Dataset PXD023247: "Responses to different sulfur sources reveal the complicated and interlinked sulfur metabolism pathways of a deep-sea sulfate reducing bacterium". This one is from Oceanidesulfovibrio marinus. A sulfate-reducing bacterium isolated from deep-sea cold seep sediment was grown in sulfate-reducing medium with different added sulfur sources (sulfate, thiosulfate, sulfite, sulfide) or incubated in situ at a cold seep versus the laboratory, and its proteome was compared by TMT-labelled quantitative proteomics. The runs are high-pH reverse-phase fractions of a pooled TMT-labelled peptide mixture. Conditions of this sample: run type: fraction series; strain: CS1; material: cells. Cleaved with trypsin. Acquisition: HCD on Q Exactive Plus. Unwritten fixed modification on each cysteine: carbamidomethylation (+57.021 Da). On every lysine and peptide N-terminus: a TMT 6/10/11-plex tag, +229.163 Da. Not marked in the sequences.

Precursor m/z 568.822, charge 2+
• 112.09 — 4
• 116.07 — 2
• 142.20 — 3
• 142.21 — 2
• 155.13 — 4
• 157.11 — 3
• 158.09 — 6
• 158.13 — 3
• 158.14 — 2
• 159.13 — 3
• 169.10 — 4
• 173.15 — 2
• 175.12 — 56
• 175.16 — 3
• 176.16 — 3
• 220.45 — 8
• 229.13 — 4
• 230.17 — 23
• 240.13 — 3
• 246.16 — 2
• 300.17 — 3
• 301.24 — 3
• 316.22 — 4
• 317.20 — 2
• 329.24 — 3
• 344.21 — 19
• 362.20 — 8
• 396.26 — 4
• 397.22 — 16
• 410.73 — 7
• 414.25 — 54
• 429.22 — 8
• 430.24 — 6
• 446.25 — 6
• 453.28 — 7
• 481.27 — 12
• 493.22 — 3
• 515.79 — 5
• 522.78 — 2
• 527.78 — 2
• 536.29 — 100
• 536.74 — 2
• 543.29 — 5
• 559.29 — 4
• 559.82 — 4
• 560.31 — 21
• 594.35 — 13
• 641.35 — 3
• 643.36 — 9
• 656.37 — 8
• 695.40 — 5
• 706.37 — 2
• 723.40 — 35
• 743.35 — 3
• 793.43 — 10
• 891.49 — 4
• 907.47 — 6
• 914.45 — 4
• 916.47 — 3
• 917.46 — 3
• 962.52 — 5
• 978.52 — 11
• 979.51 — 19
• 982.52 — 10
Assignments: 175.12 y(1)+ +R, 246.16 y(2)+ +A, 414.25 y(4)+ +PA, 543.29 y(5)+ +E, 656.37 y(6)+ +L, 793.43 y(7)+ +H, 397.22 y(7)++, 344.21 b(1)+ +N, 481.27 b(2)+ +H, 594.35 b(3)+ +L, 723.40 b(4)+ +E, 362.20 b(4)++, 410.73 b(5)++ +P, 891.49 b(6)+ +A, 446.25 b(6)++, 962.52 b(7)+ +A, 157.11 y(1)-H2O+, 158.09 y(1)-NH3+, 229.13 y(2)-NH3+, 300.17 y(3)-NH3+, 706.37 b(4)-NH3+, 316.22 a(1)+, 453.28 a(2)+, 695.40 a(4)+, 559.82 prec-H2O++, 560.31 prec-NH3++, 169.10 PA internal, 240.13 PAA internal, 112.09 immonium R-NH3, 230.17 whole tag
Proposed peptides:
#1 NHLEPAAR, very strong, 99%
Formula: C46[13C]4H82N15[15N]O14
Calculated mass: 1135.6301 Da
Explained intensity: 59%
Bonds covered: 7 of 7
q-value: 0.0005
Measured neutral mass: 1135.629 Da
Residues whose order the peaks leave open: none